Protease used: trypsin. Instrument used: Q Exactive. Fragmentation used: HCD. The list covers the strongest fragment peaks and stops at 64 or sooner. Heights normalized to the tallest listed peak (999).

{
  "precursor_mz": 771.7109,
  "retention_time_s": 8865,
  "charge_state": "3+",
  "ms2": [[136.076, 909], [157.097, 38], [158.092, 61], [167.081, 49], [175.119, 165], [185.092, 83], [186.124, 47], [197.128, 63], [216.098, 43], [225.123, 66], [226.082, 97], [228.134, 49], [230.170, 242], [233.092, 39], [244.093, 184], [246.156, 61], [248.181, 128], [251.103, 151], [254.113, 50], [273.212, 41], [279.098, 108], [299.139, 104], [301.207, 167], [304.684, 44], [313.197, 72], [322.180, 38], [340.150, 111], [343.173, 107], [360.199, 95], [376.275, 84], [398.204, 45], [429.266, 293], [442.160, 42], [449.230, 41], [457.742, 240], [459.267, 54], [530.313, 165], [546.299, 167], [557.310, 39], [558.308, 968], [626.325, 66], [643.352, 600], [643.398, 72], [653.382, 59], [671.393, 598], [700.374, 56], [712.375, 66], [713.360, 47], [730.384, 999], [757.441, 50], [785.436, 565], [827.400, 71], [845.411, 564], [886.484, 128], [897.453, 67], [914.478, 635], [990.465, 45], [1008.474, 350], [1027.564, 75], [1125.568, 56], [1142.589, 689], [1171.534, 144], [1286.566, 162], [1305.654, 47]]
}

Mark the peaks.
mz,ion
730.384,y7
558.308,b3
136.076,imm(Y)
1142.589,b8
914.478,b6
643.352,y6
671.393,b4
785.436,b5
845.411,y8
1008.474,y9
429.266,b2
230.170,cleaved tag
244.093,NE internal
301.207,b1
546.299,y5
530.313,a3
175.119,y1
1286.566,y11
251.103,DY-CO internal
1171.534,y10
886.484,a6
279.098,DY internal
343.173,y3-NH3
226.082,NE-H2O internal
360.199,y3
185.092,SP internal
1027.564,b7
643.398,a4
827.400,y8-H2O
897.453,b6-NH3
626.325,y6-NH3
712.375,y7-H2O
246.156,y2
158.092,y1-NH3
653.382,b4-H2O
1125.568,b8-NH3
459.267,y4
757.441,a5
167.081,SP-H2O internal
228.134,LN internal
1305.654,b9
713.360,y7-NH3
398.204,PSVN internal
990.465,y9-H2O
216.098,NE-CO internal
442.160,DYY internal
273.212,a1
157.097,SP-CO internal
322.180,y6++

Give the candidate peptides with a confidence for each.
1. [TMT6plex]-AQELNELDYYDSPSVNAR [confident, 99%]

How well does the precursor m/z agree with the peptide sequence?
Calculation gives m/z 771.7114, hence an error of -0.6 ppm.